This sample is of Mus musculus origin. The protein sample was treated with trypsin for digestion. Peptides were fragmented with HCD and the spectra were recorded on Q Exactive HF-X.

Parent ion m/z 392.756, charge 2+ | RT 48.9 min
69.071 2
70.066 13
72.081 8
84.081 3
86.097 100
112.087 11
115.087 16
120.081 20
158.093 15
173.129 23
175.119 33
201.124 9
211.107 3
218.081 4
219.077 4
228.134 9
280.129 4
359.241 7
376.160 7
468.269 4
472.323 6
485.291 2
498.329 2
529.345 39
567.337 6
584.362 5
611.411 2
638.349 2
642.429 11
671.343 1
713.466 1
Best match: AALGILAR
How sure: near certain
Mods: none | Formula: C35H65N11O9 | Monoisotopic mass: 783.4967 Da | Share of listed intensity explained: 64% | Bond coverage: 6 of 7 | Protein match: Uncharacterized protein (Kcnmb4os2, Q9CUD7) | Position in protein: 281-288 | Organism: Mus musculus | Observed mass: 783.497 Da
Annotated peaks:
69.071 2 none
70.066 13 none
72.081 8 none
84.081 3 none
86.097 100 immonium L/I
112.087 11 immonium R-NH3
115.087 16 a2
120.081 20 none
158.093 15 y1-NH3
173.129 23 none
175.119 33 y1
201.124 9 none
211.107 3 none
218.081 4 none
219.077 4 none
228.134 9 none
280.129 4 none
359.241 7 y3
376.160 7 none
468.269 4 none
472.323 6 y4
485.291 2 none
498.329 2 none
529.345 39 y5
567.337 6 none
584.362 5 none
611.411 2 none
638.349 2 none
642.429 11 y6
671.343 1 none
713.466 1 y7